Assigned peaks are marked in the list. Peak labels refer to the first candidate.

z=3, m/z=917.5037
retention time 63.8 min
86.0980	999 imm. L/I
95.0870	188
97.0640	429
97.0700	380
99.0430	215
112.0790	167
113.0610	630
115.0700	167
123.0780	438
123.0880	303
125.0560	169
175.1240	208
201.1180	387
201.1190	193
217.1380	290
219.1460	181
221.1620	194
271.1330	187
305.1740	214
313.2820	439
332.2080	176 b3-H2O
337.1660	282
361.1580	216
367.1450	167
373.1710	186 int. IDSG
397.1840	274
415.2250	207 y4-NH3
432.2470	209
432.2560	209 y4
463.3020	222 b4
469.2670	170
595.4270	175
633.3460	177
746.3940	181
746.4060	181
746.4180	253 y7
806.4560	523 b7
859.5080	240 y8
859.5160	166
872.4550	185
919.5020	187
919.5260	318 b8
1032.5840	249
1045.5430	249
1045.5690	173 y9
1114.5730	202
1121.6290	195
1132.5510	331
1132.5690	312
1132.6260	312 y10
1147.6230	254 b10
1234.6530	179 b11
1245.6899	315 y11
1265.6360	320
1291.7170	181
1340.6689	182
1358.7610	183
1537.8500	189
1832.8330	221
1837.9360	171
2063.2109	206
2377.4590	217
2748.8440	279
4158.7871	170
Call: HVLIVEDIIDSGLTLSWLLSNLGSR
How sure: 0.90
Modified residues: none | Chemical formula: C124H204N32O38 | Mass error: -4.4 ppm | Matched intensity: 28% | Cleavages seen: 11 of 24 | Stretches of unproven order: H1-I4, V5-D7, I9-D10, G12-T14, L19-N21, L22-R25

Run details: The biological source of the sample is Streptomyces globisporus. Streptomyces isolates from the rhizosphere of wild medicinal plants are screened for novel bioactive compounds, with shotgun proteomics used to support discovery and characterization. Isolates were grown in ISP-4 broth for three days and their intracellular proteins were profiled. Protein digestion was performed with trypsin. The experiment used TripleTOF 5600 as its mass spectrometer.